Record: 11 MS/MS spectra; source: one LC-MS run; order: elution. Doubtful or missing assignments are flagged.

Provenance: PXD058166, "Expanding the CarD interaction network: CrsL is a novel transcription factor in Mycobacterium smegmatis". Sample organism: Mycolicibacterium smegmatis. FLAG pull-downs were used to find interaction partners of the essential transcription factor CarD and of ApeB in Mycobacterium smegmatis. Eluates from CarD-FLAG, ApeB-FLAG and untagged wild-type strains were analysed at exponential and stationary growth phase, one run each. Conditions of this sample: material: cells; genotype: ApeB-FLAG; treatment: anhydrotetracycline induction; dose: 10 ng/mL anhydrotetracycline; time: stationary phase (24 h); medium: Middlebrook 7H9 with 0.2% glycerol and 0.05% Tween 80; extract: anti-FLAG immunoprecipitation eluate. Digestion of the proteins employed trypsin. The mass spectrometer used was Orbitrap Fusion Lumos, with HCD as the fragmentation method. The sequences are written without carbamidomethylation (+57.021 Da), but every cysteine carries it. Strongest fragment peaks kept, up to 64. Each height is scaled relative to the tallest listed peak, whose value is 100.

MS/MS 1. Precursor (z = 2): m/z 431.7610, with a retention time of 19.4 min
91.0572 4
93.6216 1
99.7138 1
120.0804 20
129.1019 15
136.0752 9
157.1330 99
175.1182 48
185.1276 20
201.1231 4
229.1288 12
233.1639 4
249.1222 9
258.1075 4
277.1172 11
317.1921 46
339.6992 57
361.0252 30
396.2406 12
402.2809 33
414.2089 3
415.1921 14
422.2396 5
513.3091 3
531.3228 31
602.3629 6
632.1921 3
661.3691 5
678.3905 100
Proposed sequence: AIFEVKR
Estimated probability: 0.85
Share of listed intensity explained: 74% | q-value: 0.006
Identified fragments: y5 at 678.39, a2 at 157.13, y5^2 at 339.70, y1 at 175.12, y3 at 402.28, y4 at 531.32, b2 at 185.13, immonium F at 120.08, y6^2 at 396.24, internal FE at 277.12, internal FE-28 at 249.12, y5-17 at 661.37, y4-18 at 513.31

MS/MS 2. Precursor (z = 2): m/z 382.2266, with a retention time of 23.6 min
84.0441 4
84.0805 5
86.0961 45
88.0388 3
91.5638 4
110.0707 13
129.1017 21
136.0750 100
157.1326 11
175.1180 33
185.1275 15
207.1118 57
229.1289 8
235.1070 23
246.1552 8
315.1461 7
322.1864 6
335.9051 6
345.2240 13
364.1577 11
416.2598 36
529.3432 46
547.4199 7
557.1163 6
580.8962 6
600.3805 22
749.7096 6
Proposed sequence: YALAVAR
Estimated probability: 0.95
Share of listed intensity explained: 80% | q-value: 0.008
Identified fragments: immonium Y at 136.08, a2 at 207.11, y5 at 529.34, immonium L/I at 86.10, y4 at 416.26, y1 at 175.12, b2 at 235.11, y6 at 600.38, internal AL at 185.13, y3 at 345.22, internal AL-28 at 157.13, y2 at 246.16, y2-17 at 229.13

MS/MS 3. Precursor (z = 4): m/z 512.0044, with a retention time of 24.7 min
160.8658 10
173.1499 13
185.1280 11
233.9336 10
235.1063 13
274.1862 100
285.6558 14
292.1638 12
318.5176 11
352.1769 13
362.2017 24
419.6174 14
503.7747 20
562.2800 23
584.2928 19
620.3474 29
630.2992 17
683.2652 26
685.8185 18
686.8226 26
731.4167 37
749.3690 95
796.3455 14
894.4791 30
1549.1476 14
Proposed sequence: YAIEHRDEVEQIAESQK
Estimated probability: 0.85
Share of listed intensity explained: 13% | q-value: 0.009
Identified fragments: y3 at 362.20, y5 at 562.28, b11^2 at 685.82, b2 at 235.11

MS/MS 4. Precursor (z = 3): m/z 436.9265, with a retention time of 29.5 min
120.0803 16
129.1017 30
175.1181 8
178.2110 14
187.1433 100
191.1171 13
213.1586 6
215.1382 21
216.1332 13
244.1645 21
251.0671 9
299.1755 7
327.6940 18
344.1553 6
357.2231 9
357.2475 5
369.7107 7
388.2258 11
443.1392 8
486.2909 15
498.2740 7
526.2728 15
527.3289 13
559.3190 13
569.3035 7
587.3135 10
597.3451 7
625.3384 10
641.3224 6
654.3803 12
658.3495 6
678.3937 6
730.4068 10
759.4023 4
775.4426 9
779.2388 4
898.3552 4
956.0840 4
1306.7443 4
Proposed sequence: SGRPGAVLVDIPK
Estimated probability: 0.90
Share of listed intensity explained: 21% | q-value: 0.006
Identified fragments: y1-18 at 129.10, y2 at 244.16, b6 at 526.27, b7 at 625.34, a7 at 597.35, a6 at 498.27, b8^2 at 369.71, y3 at 357.25
Likely co-fragmented peptide: TRVIGPDDDPDFLRK [z=4] - b3 at 357.22, b5 at 527.33, y5 at 678.39, y6 at 775.44

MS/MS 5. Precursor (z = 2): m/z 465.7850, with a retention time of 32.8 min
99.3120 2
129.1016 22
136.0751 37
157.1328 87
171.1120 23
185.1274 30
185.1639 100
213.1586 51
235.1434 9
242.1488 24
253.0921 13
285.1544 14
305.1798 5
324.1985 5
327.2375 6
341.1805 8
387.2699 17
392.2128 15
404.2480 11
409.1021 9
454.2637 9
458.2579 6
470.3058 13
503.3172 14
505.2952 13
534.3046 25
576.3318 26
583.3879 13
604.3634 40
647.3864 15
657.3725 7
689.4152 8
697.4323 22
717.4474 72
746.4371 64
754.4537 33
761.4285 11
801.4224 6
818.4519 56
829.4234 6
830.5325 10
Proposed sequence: none found
A peptide near this m/z would explain some peaks: IGNLM(ox)LVR [z=2] - b2 at 171.11, b3 at 285.15, y3 at 387.27, y4 at 534.30, y5 at 647.39, y6 at 761.43, y7 at 818.45

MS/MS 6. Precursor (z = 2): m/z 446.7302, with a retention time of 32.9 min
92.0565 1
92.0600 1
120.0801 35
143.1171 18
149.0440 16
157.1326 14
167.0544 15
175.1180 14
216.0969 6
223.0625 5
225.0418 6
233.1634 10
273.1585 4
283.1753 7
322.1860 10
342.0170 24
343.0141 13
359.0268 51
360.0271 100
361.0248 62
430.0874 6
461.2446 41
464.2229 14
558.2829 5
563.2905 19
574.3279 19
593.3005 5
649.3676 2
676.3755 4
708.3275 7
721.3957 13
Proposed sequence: ALDGVDFR
Estimated probability: 0.70
Identified fragments: immonium F at 120.08, a2 at 157.13, y1 at 175.12, y2 at 322.19, y6 at 708.33, y5 at 593.30

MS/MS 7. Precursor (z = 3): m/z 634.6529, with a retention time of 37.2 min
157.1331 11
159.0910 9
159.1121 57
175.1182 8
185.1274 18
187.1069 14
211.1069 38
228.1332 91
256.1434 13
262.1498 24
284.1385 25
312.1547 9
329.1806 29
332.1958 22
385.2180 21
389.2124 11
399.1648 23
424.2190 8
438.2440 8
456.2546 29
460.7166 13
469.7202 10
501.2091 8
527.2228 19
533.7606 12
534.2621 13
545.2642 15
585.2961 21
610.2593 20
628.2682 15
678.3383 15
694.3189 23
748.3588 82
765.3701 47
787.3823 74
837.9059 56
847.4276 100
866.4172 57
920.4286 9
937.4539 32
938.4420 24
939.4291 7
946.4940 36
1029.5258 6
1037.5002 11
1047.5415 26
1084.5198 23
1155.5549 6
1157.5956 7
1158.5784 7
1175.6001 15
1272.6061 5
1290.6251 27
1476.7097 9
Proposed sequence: unidentified
A peptide near this m/z would explain some peaks: LAFATSSLTDSR [z=2] - y1 at 175.12, b2 at 185.13, y2 at 262.15, b3 at 332.20, y6 at 678.34, y7 at 765.37, y8 at 866.42, y9 at 937.45, y10 at 1084.52

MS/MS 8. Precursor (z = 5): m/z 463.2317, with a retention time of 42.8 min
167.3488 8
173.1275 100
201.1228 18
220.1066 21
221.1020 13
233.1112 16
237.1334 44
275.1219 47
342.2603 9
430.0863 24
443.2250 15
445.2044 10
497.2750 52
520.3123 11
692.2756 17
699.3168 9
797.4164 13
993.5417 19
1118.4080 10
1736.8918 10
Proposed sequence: no reliable match

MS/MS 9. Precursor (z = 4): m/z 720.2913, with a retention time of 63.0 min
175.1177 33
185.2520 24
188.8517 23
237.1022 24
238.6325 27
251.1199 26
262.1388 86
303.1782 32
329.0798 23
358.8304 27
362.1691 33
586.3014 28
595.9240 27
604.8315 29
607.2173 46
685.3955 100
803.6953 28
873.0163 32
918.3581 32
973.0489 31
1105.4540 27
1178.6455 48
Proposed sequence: no reliable match

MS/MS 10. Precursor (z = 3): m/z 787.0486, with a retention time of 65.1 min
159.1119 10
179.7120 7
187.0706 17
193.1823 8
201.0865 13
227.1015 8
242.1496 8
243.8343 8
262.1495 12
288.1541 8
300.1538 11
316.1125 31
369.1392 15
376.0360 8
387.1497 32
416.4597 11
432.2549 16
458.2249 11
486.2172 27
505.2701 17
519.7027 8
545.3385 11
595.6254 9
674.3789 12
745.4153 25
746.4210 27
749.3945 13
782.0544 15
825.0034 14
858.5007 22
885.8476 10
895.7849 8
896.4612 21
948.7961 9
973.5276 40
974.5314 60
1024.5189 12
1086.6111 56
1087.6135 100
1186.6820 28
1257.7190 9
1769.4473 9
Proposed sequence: SVTVDGNTLDTTMQFMLTTQR
Estimated probability: 0.90
Share of listed intensity explained: 10% | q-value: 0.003
Identified fragments: y7 at 896.46, y4 at 505.27, y6 at 749.39, y8 at 1024.52, a2 at 159.11, b3 at 288.15
Likely co-fragmented peptide: ADEAVIDLAELAVSR [z=2] - b2 at 187.07, y2 at 262.15, b3 at 316.11, b4 at 387.15, y4 at 432.25, b5 at 486.22, y5 at 545.34, y6 at 674.38, y7 at 745.42, y8 at 858.50, y9 at 973.53, y10 at 1086.61

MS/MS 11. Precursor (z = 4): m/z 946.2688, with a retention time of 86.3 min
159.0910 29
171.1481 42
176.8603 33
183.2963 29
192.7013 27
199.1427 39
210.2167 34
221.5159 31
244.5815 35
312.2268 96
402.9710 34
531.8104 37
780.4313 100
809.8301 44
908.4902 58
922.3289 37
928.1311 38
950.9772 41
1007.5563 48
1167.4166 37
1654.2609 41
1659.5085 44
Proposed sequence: VVILPISGIVNAAASMAHSATALGIMGAGTVQPAPTAAPR
Estimated probability: 0.60
Identified fragments: y8 at 780.43, b3 at 312.23, y9 at 908.49, y10 at 1007.56, a2 at 171.15, b2 at 199.14